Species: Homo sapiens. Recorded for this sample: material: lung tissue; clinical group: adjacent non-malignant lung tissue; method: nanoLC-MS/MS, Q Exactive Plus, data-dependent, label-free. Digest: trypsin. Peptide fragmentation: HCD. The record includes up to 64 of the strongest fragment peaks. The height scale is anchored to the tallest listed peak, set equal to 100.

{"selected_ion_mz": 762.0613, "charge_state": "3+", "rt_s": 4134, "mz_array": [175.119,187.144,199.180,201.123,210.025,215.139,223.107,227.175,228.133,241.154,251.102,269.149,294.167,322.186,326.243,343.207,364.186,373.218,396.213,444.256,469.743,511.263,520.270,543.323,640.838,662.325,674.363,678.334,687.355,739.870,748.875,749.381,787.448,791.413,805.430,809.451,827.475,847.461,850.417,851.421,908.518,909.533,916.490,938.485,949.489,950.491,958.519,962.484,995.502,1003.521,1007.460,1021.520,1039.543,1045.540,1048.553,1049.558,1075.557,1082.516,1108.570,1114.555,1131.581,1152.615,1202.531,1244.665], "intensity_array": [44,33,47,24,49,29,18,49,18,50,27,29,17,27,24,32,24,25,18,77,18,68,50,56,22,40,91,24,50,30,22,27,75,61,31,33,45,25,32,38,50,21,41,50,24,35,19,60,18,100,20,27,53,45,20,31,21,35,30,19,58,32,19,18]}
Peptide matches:
1. RHPETGLFTLQSELMVTPAR as its M+1 isotope | 90%
Chemical formula: C100H163N29O30S
From protein: Advanced glycosylation end product-specific receptor (AGER, Q15109)
Location: 179-198
Observed mass: 2283.162 Da (M+1 peak)
Order taken from the database: R1-H2, P3-G6, P18-A19
Peak labels:
  175.119 y1
  187.144 TL-CO internal
  201.123 VT internal
  215.139 TL internal
  294.167 b2
  343.207 y3
  396.213 b7^2
  444.256 y4
  469.743 b8^2
  511.263 b9-H2O^2
  543.323 y5
  640.838 b11^2
  674.363 y6
  678.334 b6
  739.870 b13-H2O^2
  748.875 b13^2
  749.381 b13^2 13C
  787.448 y7
  791.413 b7
  916.490 y8
  938.485 b8
  962.484 b17-NH3^2
  1003.521 y9
  1021.520 b9-H2O
  1114.555 y10-NH3
  1131.581 y10
  1152.615 b10
  1244.665 y11